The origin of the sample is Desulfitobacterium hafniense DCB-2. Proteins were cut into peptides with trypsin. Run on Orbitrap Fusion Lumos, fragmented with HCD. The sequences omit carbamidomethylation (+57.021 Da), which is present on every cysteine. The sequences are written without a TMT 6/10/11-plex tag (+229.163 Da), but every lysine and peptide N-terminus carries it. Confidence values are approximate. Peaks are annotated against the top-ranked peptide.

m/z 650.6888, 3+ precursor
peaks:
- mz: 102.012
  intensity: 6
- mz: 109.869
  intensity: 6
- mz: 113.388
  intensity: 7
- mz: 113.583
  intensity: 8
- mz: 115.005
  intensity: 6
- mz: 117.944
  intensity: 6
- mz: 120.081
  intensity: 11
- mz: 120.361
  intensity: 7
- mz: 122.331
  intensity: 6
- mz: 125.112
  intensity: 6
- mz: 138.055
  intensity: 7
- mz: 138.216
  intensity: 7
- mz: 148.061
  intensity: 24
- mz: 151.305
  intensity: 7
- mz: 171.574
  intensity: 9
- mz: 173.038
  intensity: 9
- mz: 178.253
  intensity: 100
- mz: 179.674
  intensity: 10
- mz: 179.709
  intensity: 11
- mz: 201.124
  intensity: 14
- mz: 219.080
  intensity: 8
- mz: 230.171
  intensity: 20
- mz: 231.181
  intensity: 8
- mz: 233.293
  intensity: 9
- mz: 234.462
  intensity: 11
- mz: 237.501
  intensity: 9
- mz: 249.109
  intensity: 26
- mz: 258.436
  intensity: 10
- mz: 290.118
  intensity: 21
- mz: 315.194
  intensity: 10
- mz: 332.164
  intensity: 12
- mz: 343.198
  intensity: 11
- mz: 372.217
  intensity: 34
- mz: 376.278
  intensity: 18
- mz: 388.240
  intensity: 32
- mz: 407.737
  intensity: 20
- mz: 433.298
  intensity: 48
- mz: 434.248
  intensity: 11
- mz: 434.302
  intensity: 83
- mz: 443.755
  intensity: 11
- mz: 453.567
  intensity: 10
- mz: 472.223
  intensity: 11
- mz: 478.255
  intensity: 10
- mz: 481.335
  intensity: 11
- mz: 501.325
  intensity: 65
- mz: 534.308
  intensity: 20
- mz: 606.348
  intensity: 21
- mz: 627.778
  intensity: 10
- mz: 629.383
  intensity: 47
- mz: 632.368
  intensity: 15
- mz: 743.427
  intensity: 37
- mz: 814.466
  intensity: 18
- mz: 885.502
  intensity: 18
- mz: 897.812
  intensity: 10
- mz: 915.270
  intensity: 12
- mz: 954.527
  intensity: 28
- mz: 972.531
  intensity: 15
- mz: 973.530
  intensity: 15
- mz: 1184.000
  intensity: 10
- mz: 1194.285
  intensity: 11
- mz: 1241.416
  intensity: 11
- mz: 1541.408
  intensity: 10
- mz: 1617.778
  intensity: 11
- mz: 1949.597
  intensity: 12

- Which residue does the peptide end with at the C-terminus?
  Glutamate, written E.

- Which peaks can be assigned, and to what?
    148.061 y1 +E
  249.109 y2 +T
  388.240 b2 +SA
  501.325 b3 +L
  629.383 b4 +Q
  743.427 b5 +N
  814.466 b6 +A
  885.502 b7 +A
  972.531 b8 +S
  954.527 b8-H2O
  290.118 int AAM[Oxidation]
  332.164 int AM[Oxidation]L
  343.198 int AASI
  230.171 tag ion
  973.530 b8 M+1

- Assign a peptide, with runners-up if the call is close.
  SALQNAASIAAM[Oxidation]LLTTE (prob. 0.99)

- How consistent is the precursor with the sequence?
  The mass error is +5.3 ppm, as the calculated m/z is 650.6854.

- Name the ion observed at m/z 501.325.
  The peak at m/z 501.325 is assigned to b3, which represents the first 3 residues (SAL), charge 1+.